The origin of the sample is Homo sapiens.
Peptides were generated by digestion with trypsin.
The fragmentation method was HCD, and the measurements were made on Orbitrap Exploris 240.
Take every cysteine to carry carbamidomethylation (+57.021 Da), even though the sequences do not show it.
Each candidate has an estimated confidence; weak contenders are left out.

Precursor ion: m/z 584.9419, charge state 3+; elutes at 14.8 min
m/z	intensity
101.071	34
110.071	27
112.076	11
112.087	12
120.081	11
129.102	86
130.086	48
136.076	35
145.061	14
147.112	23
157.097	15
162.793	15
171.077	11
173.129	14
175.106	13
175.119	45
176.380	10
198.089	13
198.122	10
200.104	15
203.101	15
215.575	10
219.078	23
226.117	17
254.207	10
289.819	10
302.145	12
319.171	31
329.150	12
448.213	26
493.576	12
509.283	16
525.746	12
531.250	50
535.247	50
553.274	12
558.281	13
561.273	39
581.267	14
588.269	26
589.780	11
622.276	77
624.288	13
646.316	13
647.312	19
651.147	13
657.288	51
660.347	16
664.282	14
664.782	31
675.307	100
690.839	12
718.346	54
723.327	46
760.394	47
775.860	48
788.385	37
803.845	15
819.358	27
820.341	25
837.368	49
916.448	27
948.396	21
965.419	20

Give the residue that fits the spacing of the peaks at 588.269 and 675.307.
The separation is 87.038, consistent with serine (S) at residue mass 87.032.

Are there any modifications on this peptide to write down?
No modifications to list.

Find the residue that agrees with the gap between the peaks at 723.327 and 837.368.
The observed gap, 114.041, agrees with the residue mass of asparagine (N), 114.043.

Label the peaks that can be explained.
y1 +R = 175.119, y3 +GS = 319.171, y4 +E = 448.213, y5 +S = 535.247, y6 +S = 622.276, y7 +T = 723.327, y8 +N = 837.368, y9 +Q = 965.419, b5 = 531.250, b6 +G = 588.269, b7 +S = 675.307, b8 +L = 788.385, b9 +Q = 916.448, y3-17 = 302.145, y8-18 = 819.358, y8-17 = 820.341, y9-17 = 948.396, b4-17^2 = 200.104, b7-18 = 657.288, b7-18^2 = 329.150, a7 = 647.312, a8 = 760.394, int(GS) = 145.061, int(TT-28) = 175.106, int(TT) = 203.101, imm Q = 101.071, imm R-17 = 112.087

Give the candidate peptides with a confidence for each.
GRTTDGSLQNTSSEGSR [0.99]

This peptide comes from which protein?
Isoform 1 of Fragile X messenger ribonucleoprotein 1 (FMR1, Q06787-2), residues 550 to 566.

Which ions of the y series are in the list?
y1, y3, y4, y5, y6, y7, y8 and y9.

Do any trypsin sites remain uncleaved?
1 in total, after R2.

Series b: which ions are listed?
b5, b6, b7, b8 and b9.